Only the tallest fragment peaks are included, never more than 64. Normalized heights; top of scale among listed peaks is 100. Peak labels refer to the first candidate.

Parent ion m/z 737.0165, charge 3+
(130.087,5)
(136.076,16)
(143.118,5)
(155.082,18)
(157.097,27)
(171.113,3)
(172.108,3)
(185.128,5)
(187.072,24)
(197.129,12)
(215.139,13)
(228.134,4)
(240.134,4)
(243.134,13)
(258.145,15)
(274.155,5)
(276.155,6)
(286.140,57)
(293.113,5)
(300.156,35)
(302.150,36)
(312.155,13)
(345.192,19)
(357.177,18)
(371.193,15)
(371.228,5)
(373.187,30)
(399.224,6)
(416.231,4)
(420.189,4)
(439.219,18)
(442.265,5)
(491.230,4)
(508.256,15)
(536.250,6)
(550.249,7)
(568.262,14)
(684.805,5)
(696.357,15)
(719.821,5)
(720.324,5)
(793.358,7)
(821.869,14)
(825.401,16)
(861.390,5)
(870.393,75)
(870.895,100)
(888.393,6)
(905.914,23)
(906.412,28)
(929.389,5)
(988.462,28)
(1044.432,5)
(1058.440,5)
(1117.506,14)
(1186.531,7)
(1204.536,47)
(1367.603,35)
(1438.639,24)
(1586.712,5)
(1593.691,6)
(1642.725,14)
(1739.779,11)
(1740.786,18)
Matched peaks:
m/z 130.087: y1-NH3
m/z 136.076: Imm-Y
m/z 155.082: int PG
m/z 157.097: b2
m/z 185.128: int IA
m/z 187.072: int GE
m/z 215.139: int EI-CO
m/z 243.134: int EI
m/z 258.145: a3
m/z 276.155: y2
m/z 286.140: b3
m/z 293.113: int EY
m/z 300.156: int GEI
m/z 302.150: int PGF
m/z 371.193: int GEIA
m/z 371.228: a4
m/z 373.187: int APGF
m/z 399.224: b4
m/z 439.219: y3
m/z 536.250: int PGFAY
m/z 550.249: y4-H2O
m/z 568.262: y4
m/z 696.357: y5
m/z 719.821: y11²⁺
m/z 720.324: y11²⁺+i
m/z 793.358: y12²⁺
m/z 821.869: y13²⁺
m/z 825.401: y6
m/z 861.390: y14-H2O²⁺
m/z 870.393: y14²⁺
m/z 870.895: y14²⁺+i
m/z 905.914: y15²⁺
m/z 906.412: y15²⁺+i
m/z 988.462: y7
m/z 1117.506: y8
m/z 1186.531: y9-H2O
m/z 1204.536: y9
m/z 1367.603: y10
m/z 1438.639: y11
m/z 1642.725: y13
m/z 1739.779: y14
m/z 1740.786: y14+i
Interpretation: VGEIAPGFAYSEYEKEYEK
Est. probability: 99%
Modifications: none
Formula: C102H145N21O34
Matched intensity: 85%
Backbone bonds with an ion: 16 of 18
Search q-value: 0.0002
From protein: Titin (Ttn, A2ASS6)
Taxon: Mus musculus
Order taken from the database: V1-G2, E18-K19

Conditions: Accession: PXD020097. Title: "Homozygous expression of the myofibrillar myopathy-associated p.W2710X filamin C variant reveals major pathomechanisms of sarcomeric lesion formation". The sample originates from Mus musculus. Sample conditions: material: soleus muscle fiber sarcoplasm, laser-microdissected; extract: tryptic digest. Digestion of the proteins employed trypsin. For these measurements the instrument was Q Exactive.